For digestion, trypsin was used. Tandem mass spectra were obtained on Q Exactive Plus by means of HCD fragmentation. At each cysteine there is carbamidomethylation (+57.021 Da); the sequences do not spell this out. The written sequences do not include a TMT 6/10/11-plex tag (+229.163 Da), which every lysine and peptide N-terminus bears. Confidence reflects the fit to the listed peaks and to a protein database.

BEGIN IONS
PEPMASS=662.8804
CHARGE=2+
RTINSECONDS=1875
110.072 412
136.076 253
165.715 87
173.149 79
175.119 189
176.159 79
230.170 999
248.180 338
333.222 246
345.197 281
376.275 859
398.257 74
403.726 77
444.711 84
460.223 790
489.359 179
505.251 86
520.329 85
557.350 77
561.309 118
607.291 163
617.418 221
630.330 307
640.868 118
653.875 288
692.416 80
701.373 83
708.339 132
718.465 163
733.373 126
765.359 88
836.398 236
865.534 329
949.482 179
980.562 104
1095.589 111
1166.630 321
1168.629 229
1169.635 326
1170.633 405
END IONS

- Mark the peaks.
  intact tag = 230.170, b1 = 345.197, y1 = 376.275, b2 = 460.223, y2 = 489.359, b3 = 607.291, y4 = 617.418, precursor-H2O++ = 653.875, b4 = 708.339, y5 = 718.465, b5 = 765.359, b6 = 836.398, y6 = 865.534, b7 = 949.482, y7 = 980.562

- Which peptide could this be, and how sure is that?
  DDFTGAIK, 0.99

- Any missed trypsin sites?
  No, none.

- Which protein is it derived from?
  LTXXQ motif family protein (E8L03_12880, A0ABX6NJ67), residues 148 to 155; number of other genes with the same peptide: 1.